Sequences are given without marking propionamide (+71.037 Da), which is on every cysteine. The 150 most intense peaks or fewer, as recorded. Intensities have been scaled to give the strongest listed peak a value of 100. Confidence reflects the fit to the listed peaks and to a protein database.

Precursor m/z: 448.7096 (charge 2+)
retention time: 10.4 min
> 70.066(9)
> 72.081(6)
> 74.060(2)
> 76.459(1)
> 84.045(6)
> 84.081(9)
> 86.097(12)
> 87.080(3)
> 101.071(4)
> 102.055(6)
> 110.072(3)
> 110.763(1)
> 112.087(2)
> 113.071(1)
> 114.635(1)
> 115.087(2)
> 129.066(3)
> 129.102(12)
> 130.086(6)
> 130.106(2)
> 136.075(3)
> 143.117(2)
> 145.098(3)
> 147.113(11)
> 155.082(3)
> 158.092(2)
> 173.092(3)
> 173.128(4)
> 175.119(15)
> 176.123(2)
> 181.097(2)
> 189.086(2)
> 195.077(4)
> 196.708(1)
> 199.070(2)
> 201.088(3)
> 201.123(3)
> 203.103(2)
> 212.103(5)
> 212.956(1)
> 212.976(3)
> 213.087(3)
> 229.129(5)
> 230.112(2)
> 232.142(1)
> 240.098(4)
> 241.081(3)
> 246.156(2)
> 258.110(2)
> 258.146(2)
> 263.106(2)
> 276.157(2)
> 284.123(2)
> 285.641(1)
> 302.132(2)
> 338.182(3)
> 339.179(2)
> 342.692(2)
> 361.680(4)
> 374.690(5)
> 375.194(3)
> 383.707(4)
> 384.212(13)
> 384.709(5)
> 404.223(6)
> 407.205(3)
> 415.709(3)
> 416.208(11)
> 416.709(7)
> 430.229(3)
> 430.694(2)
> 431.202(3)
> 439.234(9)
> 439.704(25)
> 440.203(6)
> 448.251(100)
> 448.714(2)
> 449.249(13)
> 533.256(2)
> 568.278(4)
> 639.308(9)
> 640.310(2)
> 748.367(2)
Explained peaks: 175.119 [y1 +R] | 338.182 [y2 +Y] | 439.234 [y3 +T] | 568.278 [y4 +E] | 639.308 [y5 +A] | 258.110 [b2 +QE] | 158.092 [y1-NH3] | 240.098 [b2-H2O] | 241.081 [b2-NH3] | 101.071 [a1] | 230.112 [a2] | 439.704 [parent-H2O++] | 74.060 [imm(T)] | 84.045 [imm(E-H2O)] | 102.055 [imm(E)] | 112.087 [imm(R-NH3)] | 136.075 [imm(Y)] | 176.123 [y1 isotope] | 440.203 [parent-H2O++ isotope] | 640.310 [y5 isotope]
Match: QEAETYR [firm]
Mods: none; Elemental formula: C37H57N11O15; Theoretical neutral mass: 895.4036 Da; Precursor mass error: +1.2 ppm; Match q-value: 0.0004; Protein match: Golgin A4 (GOLGA4, A0A3Q1N365); Position in protein: 608-614

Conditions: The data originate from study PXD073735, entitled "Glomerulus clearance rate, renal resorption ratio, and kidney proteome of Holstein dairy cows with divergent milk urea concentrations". Derived from Bos taurus. Conditions of this sample: strain: German Holstein; material: kidney cortex and medulla; medium: total mixed ration, 15% crude protein. Digestion protease: trypsin. Tandem mass spectra were obtained on Q Exactive HF.